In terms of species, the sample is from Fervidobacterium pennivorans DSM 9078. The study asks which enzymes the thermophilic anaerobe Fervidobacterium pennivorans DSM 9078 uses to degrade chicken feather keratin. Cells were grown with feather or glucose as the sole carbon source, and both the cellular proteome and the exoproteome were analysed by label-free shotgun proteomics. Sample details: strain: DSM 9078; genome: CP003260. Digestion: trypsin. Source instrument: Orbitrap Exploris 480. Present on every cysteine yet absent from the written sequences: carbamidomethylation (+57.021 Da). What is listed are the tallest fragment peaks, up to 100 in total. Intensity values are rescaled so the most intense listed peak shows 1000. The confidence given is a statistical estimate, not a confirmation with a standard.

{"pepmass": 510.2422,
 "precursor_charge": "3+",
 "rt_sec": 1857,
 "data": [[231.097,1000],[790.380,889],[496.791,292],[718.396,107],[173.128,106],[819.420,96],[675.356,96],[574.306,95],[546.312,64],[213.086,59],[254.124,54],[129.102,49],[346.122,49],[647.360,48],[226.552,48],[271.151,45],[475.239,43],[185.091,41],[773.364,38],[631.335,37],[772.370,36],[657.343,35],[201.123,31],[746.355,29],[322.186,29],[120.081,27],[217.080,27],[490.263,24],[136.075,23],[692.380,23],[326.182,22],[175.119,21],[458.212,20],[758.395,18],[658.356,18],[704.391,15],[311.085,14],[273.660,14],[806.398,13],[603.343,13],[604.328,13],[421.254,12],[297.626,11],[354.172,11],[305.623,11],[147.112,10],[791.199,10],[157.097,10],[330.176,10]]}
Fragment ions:
y1	175.119
y5	604.328
y6	675.356
y7	806.398
b5++	305.623
Suggested sequence: HTM(ox)SHIMAQAVMR
Reliability: possible, 60%
Close rivals: HTMSHIM(ox)AQAVMR (unlikely, 30%)
Positional isomers that this scan does not fully resolve.
Species: Fervidobacterium pennivorans